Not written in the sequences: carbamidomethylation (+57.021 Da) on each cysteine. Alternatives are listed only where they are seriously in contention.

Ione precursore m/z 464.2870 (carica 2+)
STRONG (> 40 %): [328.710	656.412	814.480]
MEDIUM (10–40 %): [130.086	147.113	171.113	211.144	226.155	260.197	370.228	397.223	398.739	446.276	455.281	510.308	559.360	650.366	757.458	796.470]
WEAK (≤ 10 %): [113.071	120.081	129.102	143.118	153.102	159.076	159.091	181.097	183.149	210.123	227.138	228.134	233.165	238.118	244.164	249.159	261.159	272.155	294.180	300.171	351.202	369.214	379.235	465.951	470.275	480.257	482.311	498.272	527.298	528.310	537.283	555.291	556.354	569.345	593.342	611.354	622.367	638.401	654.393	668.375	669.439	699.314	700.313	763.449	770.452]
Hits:
* LGTPLWIK, probability 0.99
Explained intensity: 83% | Neutral mass: 926.559 Da | Residues whose order the peaks leave open: none
Ions assigned:
ion	m/z
y1 +K	147.11
y2 +I	260.20
y3 +W	446.28
y4 +L	559.36
y5 +P	656.41
y5^2+	328.71
y6 +T	757.46
y6^2+	379.24
y7 +G	814.48
b2 +LG	171.11
b4 +TP	369.21
b6 +LW	668.38
y1-H2O	129.10
y1-NH3	130.09
y6-H2O^2+	370.23
y7-H2O	796.47
y7-H2O^2+	398.74
b2-H2O	153.10
b4-H2O	351.20
b6-H2O	650.37
b7-H2O	763.45
a2	143.12
a3	244.16
parent-H2O^2+	455.28
int(GT)	159.08
int(PL-CO)	183.15
int(PL)	211.14
int(LW)	300.17
int(PLW)	397.22
int(TPLW)	498.27
int(PLWI)	510.31
imm W	159.09

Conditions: The sample was prepared from Homo sapiens. Peptides were fragmented with HCD.